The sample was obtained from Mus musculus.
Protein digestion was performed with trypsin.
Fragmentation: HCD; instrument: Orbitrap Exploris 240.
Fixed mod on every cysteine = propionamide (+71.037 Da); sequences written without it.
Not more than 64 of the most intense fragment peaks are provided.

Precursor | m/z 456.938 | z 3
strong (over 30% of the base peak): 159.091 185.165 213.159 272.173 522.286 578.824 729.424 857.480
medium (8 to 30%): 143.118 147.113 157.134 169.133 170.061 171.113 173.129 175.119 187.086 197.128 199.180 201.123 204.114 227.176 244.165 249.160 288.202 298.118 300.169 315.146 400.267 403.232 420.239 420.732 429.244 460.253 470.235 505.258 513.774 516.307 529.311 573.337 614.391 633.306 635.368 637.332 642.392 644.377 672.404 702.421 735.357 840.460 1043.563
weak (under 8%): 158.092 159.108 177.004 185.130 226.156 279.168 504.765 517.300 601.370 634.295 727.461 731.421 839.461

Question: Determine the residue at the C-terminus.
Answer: That is arginine (R).

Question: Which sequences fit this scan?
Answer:
1) VLLWQSLEKPR | 0.99

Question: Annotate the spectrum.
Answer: y1 at 175.119, y2 at 272.173, y3 at 400.267, y4 at 529.311, y5 at 642.392, y6 at 729.424, y7 at 857.480, y7(2+) at 429.244, y8 at 1043.563, y8(2+) at 522.286, y9(2+) at 578.824, y10(2+) at 635.368, b2 at 213.159, y1-17 at 158.092, y7-18 at 839.461, y7-17 at 840.460, y7-18(2+) at 420.239, y7-17(2+) at 420.732, y8-17(2+) at 513.774, a2 at 185.165, int(SL-28) at 173.129, int(LL-28) at 199.180, int(SL) at 201.123, int(KP) at 226.156, int(LL) at 227.176, int(LW) at 300.169, int(WQ) at 315.146, Imm-W at 159.091

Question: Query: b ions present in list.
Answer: b2.

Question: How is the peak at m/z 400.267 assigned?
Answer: The peak at m/z 400.267 is assigned to y3, which represents the last 3 residues (KPR), charge 1+.